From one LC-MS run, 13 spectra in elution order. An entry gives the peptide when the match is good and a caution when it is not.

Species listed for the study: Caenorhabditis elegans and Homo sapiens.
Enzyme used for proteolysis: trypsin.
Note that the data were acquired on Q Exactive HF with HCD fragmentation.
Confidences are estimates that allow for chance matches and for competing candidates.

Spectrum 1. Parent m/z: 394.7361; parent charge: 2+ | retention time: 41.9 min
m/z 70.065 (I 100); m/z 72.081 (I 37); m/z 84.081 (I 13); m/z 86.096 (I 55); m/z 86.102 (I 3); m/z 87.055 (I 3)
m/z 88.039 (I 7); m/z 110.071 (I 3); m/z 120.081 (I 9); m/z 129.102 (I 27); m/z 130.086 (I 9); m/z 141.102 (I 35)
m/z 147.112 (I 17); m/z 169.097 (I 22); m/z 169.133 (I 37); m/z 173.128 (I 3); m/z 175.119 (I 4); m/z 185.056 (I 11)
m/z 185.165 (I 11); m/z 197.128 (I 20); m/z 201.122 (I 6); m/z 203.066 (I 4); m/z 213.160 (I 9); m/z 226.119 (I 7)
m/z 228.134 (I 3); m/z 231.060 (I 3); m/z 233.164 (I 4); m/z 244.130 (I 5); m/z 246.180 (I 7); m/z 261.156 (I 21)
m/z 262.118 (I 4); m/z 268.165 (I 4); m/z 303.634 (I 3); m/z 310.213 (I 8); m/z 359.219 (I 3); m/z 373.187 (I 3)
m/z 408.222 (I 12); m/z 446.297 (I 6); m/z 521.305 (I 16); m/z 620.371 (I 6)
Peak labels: imm(P) 70.065, imm(V) 72.081, imm(K-NH3) 84.081, imm(L/I) 86.096, imm(N) 87.055, imm(F) 120.081, y1-H2O 129.102, y1-NH3 130.086, a2 141.102, y1 147.112, b2 169.097, int PV-CO 169.133, int VL-CO 185.165, int PV 197.128, int VL 213.160, y2-NH3 244.130, y2 261.156, int FN 262.118, b3 268.165, int PVL 310.213, y6(2+) 359.219, y3 408.222, y4 521.305, y5 620.371
Sequence: APVLFNK, high, 99%

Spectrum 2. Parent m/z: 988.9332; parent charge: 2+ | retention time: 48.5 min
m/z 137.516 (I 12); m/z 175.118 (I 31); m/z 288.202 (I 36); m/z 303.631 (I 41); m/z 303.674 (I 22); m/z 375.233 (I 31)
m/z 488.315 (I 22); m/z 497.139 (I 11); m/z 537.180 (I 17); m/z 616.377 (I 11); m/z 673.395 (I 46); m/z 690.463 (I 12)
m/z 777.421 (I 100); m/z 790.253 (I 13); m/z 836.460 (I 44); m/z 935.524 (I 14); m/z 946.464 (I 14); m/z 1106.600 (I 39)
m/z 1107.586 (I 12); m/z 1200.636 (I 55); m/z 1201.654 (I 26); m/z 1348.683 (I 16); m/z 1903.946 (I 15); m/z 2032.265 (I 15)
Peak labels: y1 175.118, y3 375.233, y4 488.315, int M(ox)M(ox)NQ 537.180, y5 616.377, y6 673.395, y7 836.460, y8 935.524, y10 1106.600, y12 1348.683
Sequence: C(cam)SSM(ox)M(ox)NQGNVYGQITVR, high, 99%

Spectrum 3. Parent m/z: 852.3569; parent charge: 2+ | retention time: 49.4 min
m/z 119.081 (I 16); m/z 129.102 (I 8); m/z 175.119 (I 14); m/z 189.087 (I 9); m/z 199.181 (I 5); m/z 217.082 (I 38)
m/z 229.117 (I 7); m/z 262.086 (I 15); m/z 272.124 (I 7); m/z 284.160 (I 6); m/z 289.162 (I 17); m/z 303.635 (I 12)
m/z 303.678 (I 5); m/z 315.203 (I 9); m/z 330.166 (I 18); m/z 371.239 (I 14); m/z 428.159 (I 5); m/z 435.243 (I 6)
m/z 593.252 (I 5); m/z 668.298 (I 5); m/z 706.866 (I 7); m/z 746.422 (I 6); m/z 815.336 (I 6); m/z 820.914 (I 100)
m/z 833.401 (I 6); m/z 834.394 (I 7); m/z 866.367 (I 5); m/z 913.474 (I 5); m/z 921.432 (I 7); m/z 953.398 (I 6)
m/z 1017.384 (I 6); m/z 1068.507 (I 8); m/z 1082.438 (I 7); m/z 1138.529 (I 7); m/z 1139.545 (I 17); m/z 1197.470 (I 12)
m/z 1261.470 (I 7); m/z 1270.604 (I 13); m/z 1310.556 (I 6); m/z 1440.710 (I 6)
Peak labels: y1 175.119, a2 189.087, b2 217.082, y2 289.162, b3 330.166, y5 668.298, y6 815.336, y7-CH4SO 866.367, y8-CH4SO 953.398, y8 1017.384, y9-CH4SO 1082.438, y10-CH4SO 1197.470, y10 1261.470, y11-CH4SO 1310.556
Sequence: SEILDESDM(ox)YTDNR, high, 99%

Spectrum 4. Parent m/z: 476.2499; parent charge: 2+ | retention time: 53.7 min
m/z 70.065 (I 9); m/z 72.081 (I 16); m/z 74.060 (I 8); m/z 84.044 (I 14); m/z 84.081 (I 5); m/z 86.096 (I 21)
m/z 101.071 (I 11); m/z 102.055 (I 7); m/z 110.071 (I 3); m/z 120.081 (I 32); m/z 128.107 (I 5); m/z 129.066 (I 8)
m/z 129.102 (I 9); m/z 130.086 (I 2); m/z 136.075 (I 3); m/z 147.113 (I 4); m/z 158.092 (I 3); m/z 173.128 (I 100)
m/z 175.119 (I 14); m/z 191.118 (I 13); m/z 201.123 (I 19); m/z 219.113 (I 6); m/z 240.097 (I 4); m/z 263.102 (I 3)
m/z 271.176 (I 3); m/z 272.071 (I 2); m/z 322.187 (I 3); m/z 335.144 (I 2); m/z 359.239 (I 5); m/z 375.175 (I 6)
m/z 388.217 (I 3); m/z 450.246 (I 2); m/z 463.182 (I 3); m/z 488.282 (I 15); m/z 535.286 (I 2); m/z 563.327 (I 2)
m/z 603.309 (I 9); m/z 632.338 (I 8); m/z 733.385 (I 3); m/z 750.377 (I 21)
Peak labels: imm(P) 70.065, imm(T) 74.060, imm(K-NH3) 84.081, imm(F) 120.081, y1-H2O 129.102, y1-NH3 130.086, y1 147.113, a2 191.118, b2 219.113, y4 388.217, y5 535.286, y6 632.338, y7 733.385
Sequence: AFTPFSGPK, fairly high, 95%
Another precursor seems to contribute: TVFDEAIR, charge 2, m/z 475.75; its peaks: y1 175.119, b2 201.123, y3 359.239, y4 488.282, y5 603.309, y6 750.377

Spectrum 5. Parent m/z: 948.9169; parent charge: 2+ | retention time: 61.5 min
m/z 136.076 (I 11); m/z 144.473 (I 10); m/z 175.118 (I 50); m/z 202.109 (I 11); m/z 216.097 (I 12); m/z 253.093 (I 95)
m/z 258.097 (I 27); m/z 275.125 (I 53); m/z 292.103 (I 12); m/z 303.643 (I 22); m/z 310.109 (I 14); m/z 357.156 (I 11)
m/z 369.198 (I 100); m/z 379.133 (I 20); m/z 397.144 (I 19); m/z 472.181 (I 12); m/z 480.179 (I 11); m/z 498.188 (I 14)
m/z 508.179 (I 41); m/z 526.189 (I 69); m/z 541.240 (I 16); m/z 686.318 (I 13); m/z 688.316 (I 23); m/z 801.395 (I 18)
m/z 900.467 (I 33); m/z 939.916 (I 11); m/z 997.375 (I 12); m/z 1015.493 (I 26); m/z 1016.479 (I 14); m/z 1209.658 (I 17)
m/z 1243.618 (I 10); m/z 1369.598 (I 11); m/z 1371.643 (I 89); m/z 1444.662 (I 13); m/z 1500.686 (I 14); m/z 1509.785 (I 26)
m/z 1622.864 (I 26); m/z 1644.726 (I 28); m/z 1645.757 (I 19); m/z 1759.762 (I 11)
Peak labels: y1 175.118, b2 253.093, b3-H2O 292.103, b3 310.109, int PC(cam)V 357.156, y3 369.198, b4-H2O 379.133, b4 397.144, int PC(cam)VD 472.181, b5-H2O 508.179, b5 526.189, y5 541.240, y12(2+) 686.318, y6 688.316, y7 801.395, y8 900.467, prec-H2O(2+) 939.916, b9 997.375, y9 1015.493, y12 1371.643, y13 1500.686, y15 1644.726, y16 1759.762
Sequence: HDGSEPC(cam)VDVLFGDGHR, high, 99%

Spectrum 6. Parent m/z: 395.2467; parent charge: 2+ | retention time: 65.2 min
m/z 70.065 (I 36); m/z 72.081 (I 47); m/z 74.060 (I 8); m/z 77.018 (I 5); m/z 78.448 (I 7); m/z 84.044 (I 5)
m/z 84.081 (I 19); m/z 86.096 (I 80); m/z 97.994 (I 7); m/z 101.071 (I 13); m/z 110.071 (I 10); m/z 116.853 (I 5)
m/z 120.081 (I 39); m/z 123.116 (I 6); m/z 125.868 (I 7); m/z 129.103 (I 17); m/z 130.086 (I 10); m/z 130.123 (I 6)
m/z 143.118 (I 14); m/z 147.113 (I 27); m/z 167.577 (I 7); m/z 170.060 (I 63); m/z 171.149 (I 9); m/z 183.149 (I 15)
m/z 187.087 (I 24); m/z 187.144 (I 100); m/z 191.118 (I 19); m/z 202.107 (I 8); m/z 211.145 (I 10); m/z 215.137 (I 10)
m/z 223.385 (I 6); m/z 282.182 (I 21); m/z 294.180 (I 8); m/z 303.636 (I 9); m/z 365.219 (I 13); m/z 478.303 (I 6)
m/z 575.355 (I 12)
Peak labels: imm(P) 70.065, a1 74.060, imm(K-NH3) 84.081, imm(L/I) 86.096, imm(F) 120.081, y1-H2O 129.103, y1-NH3 130.086, y1 147.113, int LP-CO 183.149, a2 187.144, int LP 211.145, b2 215.137, int PIA 282.182, y2 294.180, y3 365.219, y4 478.303, y5 575.355
Sequence: TLPIAFK, fairly high, 90%; PLTAIFK, very low, 5%
Different peptides fit this precursor.

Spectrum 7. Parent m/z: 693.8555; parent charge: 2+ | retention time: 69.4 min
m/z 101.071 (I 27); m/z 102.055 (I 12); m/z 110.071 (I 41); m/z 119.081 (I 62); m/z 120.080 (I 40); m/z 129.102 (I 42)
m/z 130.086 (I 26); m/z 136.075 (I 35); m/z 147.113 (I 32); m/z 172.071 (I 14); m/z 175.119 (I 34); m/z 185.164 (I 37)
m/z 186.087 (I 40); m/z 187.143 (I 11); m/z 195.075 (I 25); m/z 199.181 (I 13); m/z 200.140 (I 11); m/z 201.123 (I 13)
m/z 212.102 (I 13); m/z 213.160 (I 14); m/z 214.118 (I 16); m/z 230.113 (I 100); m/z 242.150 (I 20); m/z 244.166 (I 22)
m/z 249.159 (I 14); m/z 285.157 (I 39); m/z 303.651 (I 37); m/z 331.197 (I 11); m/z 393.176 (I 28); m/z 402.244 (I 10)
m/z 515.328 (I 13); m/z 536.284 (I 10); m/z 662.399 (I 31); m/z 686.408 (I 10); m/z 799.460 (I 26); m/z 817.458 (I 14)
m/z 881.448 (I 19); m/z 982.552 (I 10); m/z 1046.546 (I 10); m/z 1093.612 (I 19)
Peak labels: imm(Q) 101.071, imm(F) 120.080, y1-H2O 129.102, y1-NH3 130.086, imm(Y) 136.075, y1 147.113, b2-H2O 212.102, b2 230.113, b3 393.176, y7-CH4SO 817.458, y7 881.448
Sequence: TQYIFNNM(ox)VLK, fairly high, 90%

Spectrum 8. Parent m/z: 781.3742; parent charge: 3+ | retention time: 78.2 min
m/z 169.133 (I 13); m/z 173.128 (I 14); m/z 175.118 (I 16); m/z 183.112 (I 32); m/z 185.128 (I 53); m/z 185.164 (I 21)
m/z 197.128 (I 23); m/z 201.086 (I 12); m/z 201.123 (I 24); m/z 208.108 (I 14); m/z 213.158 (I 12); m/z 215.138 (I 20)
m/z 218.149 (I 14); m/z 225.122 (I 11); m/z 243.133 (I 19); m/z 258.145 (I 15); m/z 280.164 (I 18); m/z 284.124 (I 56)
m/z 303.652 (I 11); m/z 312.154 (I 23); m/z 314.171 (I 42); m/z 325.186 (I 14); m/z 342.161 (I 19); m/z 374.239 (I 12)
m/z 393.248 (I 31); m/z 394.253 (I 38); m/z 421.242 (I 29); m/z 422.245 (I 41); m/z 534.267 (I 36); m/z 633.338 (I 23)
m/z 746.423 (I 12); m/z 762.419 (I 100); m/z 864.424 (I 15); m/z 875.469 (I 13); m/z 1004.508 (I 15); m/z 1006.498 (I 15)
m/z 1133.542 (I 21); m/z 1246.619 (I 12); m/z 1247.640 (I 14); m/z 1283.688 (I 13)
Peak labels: a2 173.128, b2-H2O 183.112, b2 201.123, y2 218.149, y16(2+) 864.424
Sequence: VTMPGEPVDVAC(cam)GVDHM(ox)VTLAK, low, 60%

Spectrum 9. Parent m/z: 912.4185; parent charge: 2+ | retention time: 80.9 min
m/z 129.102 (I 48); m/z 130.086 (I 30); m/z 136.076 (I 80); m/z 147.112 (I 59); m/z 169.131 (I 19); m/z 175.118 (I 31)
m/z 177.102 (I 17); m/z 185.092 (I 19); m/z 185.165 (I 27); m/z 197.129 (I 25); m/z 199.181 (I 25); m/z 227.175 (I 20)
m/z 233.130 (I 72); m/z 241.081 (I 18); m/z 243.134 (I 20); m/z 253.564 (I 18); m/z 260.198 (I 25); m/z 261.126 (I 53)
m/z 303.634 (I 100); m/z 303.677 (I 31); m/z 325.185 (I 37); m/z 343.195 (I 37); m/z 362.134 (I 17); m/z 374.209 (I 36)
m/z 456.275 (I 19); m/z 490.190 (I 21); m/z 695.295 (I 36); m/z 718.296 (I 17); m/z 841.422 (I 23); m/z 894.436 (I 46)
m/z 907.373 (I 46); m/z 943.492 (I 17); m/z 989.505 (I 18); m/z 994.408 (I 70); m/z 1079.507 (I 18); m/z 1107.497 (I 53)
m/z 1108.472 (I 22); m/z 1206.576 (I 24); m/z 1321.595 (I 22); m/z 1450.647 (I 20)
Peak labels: y1 175.118, b2-CH4SO 197.129, a2 233.130, b2 261.126, b3 374.209, y5 695.295, y7 907.373, y8 994.408, y9 1107.497, y10 1206.576, y11 1321.595, y12 1450.647
Sequence: M(ox)IIEDVLSPDTC(cam)VC(cam)R, high, 99%

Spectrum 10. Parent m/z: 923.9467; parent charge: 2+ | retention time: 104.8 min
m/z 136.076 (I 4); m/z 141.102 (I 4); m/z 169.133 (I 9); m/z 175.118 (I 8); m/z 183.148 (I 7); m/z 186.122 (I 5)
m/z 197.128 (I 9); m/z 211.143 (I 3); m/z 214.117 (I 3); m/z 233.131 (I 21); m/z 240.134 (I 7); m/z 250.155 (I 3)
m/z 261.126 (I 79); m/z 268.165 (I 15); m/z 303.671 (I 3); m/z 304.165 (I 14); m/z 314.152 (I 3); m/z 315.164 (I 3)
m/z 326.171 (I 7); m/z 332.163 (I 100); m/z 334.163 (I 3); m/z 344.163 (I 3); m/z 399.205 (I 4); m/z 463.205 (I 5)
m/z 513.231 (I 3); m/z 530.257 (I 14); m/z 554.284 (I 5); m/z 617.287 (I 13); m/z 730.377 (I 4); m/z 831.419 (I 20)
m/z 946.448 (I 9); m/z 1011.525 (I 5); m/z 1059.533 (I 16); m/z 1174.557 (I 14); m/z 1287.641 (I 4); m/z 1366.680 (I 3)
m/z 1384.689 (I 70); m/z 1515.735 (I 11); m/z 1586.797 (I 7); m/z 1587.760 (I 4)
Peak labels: y1 175.118, int PI-CO 183.148, b2-CH4SO 197.128, int PI 211.143, a2 233.131, b2 261.126, b3-CH4SO 268.165, y2 304.165, b3-H2O 314.152, int PID 326.171, b3 332.163, b4-CH4SO 399.205, b4 463.205, y4-NH3 513.231, y4 530.257, int PIDLD 554.284, y5 617.287, y6 730.377, y7 831.419, y8 946.448, y9 1059.533, y10 1174.557, y11 1287.641, y12-H2O 1366.680, y12 1384.689, y13 1515.735
Sequence: M(ox)LAMPIDLDTLSPEER, high, 99%

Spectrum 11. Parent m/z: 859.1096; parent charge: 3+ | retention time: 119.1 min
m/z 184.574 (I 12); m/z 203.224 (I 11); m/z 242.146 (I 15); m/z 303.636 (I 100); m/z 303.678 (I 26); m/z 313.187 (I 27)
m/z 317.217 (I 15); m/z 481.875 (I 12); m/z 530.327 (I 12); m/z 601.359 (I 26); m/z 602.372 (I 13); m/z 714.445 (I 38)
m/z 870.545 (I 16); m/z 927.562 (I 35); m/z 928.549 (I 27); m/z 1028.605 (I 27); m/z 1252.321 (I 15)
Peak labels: b3 242.146, b4 313.187, y4 530.327, y5 601.359, y6 714.445, y8 870.545, y9 927.562, y10 1028.605
Sequence: IGAAIQEELGYNC(cam)QTGGVIAEILR, fairly high, 90%

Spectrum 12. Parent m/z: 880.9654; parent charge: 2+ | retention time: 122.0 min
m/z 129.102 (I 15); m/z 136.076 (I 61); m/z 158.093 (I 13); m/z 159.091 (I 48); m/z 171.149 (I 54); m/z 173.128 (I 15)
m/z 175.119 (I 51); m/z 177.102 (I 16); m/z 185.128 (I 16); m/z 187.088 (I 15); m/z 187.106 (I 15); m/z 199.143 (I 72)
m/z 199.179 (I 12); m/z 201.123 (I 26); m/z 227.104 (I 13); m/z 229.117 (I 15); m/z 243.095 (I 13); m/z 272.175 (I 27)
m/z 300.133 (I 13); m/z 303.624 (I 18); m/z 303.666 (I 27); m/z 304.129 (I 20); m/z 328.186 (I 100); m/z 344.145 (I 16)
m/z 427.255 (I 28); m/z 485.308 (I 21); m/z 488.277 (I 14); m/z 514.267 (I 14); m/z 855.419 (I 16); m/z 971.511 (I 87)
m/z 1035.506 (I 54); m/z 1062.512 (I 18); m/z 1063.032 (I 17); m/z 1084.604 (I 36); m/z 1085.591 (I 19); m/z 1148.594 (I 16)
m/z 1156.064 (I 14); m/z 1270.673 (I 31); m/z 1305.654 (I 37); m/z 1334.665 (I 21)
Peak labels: y1-NH3 158.093, imm(W) 159.091, a2 171.149, y1 175.119, int LA 185.128, b2 199.143, int VE-CO 201.123, int VE 229.117, b3 328.186, b4 427.255, y4 488.277, int VEVW 514.267, y9-CH4SO 971.511, y9 1035.506, y10-CH4SO 1084.604, y10 1148.594, y11-CH4SO 1270.673, y11 1334.665
Sequence: VVEVWIGM(ox)TIEELAR, high, 99%

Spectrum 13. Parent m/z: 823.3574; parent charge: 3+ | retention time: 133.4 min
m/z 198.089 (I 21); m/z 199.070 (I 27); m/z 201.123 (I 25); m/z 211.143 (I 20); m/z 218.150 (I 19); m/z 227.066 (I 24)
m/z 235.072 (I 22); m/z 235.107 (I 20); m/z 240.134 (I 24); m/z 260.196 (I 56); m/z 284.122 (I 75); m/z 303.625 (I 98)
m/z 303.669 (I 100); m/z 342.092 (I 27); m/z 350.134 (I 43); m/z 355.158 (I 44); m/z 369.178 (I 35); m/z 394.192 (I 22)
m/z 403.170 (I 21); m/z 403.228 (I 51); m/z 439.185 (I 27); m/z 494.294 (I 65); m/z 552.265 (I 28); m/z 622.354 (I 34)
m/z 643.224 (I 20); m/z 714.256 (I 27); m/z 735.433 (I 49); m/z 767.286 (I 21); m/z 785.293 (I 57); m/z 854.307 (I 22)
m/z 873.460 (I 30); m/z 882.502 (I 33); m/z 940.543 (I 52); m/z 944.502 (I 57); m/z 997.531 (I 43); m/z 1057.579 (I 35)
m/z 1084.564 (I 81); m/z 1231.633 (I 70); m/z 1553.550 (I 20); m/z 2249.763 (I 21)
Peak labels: b2-H2O 227.066, int SM(ox) 235.072, int FS 235.107, y2 260.196, int PGE 284.122, b3-H2O 342.092, int FSD 350.134, int PGEA 355.158, y4 494.294, y5 622.354, b6 643.224, b7 714.256, y6 735.433, b8-H2O 767.286, b8 785.293, b9-H2O 854.307, y7 882.502, y8 997.531, y9 1084.564, y10 1231.633
Sequence: EDDPGEAASMSM(ox)FSDFLQSFLK, medium, 70%; EDDPGEAASM(ox)SMFSDFLQSFLK, very low, 30%
Same sequence; the site is what is uncertain.